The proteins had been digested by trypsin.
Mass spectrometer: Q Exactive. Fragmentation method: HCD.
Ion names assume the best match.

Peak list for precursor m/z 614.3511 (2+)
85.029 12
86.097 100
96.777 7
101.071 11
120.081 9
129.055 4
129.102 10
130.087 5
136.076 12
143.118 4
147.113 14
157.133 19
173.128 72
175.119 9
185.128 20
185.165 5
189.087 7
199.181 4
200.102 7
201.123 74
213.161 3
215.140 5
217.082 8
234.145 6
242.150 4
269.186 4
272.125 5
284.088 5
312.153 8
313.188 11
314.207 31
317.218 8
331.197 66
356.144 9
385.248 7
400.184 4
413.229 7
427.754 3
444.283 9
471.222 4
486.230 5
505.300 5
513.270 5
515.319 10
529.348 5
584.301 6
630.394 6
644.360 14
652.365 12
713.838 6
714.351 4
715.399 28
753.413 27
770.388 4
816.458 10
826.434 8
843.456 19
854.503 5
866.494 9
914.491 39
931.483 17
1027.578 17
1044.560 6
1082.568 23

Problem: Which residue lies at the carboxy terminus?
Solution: Lysine (K)

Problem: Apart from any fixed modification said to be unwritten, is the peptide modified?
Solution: No, none.

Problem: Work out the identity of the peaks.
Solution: {"86.097": "Imm-L/I", "201.123": "b2", "173.128": "a2", "331.197": "y3", "914.491": "y9", "314.207": "b3", "715.399": "y7", "185.128": "int(LA)", "157.133": "int(LA-CO)", "843.456": "y8", "1027.578": "y10", "147.113": "y1", "644.360": "y6", "101.071": "Imm-Q", "313.188": "y3-H2O", "129.102": "y1-H2O", "515.319": "y5", "444.283": "y4", "826.434": "y8-NH3", "413.229": "y8-H2O²⁺", "200.102": "int(AQ)", "385.248": "b4", "234.145": "y2", "130.087": "y1-NH3", "272.125": "int(AEA)", "400.184": "int(AQAE)"}

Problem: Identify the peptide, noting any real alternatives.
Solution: {"SLLAQAEALPSK": 0.99}